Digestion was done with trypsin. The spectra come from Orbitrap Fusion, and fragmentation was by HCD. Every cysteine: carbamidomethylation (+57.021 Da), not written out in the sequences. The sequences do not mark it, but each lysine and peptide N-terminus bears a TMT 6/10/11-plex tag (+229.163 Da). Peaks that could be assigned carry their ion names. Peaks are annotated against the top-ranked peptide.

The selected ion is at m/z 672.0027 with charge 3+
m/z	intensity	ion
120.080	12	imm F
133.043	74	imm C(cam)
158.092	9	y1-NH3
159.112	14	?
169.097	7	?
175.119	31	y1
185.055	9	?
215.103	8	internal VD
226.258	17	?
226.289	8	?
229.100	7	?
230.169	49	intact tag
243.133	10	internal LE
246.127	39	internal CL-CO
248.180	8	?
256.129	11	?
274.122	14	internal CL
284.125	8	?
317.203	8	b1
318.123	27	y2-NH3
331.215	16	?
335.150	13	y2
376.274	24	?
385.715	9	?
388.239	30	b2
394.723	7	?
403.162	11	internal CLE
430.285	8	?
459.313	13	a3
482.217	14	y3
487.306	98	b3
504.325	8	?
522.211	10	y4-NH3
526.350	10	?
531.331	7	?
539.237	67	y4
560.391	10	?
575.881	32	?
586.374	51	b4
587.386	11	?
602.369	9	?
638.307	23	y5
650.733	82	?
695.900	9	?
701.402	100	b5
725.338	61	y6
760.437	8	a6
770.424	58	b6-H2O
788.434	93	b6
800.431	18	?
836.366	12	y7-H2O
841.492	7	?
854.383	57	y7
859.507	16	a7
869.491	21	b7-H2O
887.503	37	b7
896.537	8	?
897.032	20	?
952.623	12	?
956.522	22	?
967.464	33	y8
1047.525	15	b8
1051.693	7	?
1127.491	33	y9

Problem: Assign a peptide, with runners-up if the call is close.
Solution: SAVVDSVCLESVGFCR
Posterior probability: 0.99

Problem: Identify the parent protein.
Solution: Guanine nucleotide-binding protein subunit beta-like protein 1 (GNB1L, Q9BYB4), residues 102 to 117.

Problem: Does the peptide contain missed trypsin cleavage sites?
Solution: None were missed.